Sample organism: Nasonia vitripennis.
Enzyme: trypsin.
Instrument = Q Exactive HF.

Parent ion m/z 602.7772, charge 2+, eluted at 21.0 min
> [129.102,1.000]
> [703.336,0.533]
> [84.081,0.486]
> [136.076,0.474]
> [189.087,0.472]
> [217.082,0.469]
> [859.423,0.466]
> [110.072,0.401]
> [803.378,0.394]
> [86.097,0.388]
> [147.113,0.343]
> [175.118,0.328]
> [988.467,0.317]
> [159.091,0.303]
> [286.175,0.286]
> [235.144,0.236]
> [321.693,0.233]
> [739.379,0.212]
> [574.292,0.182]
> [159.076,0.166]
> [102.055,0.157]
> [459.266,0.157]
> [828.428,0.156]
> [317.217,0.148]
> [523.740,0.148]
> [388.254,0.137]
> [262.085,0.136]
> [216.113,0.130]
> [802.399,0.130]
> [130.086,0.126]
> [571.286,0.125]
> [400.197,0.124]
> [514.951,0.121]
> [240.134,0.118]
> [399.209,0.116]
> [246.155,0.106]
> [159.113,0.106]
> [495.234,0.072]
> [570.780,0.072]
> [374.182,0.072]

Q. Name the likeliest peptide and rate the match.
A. SEEGVEDNVAR (confidence 99%)

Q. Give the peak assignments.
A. y1 175.118, y2 246.155, y4 459.266, y5 574.292, y6 703.336, y7 802.399, y8 859.423, y9 988.467, b2 217.082, a2 189.087, imm E 102.055

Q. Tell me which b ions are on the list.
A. b2.